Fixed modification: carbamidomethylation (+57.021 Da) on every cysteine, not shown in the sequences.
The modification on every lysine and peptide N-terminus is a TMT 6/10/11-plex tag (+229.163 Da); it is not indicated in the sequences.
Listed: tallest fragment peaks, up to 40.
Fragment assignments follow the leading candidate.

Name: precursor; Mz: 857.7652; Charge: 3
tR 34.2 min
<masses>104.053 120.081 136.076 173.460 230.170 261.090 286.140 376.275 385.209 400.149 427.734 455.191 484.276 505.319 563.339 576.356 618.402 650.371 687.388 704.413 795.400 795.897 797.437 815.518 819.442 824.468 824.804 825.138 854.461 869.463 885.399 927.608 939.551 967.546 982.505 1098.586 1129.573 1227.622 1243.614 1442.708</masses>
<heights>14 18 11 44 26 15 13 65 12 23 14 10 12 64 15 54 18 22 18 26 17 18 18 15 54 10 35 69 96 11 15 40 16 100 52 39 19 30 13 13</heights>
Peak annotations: 967.546 = b7, 854.461 = b6, 376.275 = y1, 505.319 = y2, 819.442 = y5, 576.356 = y3, 982.505 = y6, 1098.586 = b8, 1227.622 = b9, 704.413 = y4, 230.170 = tag ion, 650.371 = b4, 1129.573 = y7, 120.081 = imm(F), 687.388 = y4-NH3, 797.437 = b5, 939.551 = a7, 563.339 = b3, 261.090 = ME internal, 104.053 = imm(M), 1243.614 = y8, 1442.708 = b11, 136.076 = imm(Y), 455.191 = YSFG internal
Likeliest peptide: GIYSFGLMETNFYDQAEK [99%]
PTMs: only the fixed ones
Monoisotopic mass: 2570.2769 Da
Explained intensity: 69%
Source protein: Tetratricopeptide repeat protein 38 (TTC38, Q5R3I4)
Residues: 184-201
Protein's organism: Homo sapiens

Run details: This sample is of Homo sapiens origin. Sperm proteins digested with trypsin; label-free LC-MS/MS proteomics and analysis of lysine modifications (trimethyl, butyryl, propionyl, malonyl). Conditions of this sample: material: sperm from semen; clinical group: normal. Protease used: trypsin. Fragmentation: HCD; instrument: Orbitrap Fusion.